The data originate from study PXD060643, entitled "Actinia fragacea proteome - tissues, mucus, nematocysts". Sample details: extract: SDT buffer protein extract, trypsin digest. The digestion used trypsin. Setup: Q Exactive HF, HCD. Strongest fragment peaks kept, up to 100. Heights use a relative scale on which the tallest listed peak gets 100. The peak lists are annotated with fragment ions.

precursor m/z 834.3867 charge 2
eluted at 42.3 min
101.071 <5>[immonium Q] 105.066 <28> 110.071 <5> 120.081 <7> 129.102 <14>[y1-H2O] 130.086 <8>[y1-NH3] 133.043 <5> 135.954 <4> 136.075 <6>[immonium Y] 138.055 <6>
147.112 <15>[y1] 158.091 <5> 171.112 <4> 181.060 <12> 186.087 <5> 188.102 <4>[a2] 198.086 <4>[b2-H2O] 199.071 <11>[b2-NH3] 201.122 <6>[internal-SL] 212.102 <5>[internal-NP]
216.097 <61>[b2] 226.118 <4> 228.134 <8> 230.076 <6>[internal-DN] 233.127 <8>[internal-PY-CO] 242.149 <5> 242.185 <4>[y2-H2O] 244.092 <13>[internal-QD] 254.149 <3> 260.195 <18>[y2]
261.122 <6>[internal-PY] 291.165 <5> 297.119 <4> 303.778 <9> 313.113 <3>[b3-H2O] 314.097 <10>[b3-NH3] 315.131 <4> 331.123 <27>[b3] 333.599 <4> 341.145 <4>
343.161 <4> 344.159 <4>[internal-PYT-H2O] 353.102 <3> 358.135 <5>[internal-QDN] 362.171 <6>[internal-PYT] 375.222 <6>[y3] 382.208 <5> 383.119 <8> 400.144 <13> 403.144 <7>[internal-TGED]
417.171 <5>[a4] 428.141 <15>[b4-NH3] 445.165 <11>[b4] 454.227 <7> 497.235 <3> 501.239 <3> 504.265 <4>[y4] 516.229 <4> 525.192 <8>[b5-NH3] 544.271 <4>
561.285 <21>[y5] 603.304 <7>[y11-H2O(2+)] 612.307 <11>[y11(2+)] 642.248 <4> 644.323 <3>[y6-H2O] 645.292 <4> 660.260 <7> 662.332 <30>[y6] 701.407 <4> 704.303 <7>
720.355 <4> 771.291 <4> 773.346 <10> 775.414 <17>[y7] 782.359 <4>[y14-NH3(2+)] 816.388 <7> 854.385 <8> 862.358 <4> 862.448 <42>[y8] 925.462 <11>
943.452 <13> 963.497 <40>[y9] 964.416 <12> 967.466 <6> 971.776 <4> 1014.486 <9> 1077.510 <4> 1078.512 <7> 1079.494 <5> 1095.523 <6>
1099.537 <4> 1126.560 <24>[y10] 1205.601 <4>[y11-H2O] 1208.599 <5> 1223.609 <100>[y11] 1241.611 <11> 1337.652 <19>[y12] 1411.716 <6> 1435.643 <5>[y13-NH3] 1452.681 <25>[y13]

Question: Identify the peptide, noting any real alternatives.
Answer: SQDNPYTSLTGEDIK
Reliability: 99%
Next best: n/a

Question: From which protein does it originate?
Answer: Alpha-actinin-1-like (LOC116297027, A0A6P8HXB0, Actinia tenebrosa), residues 575 to 589.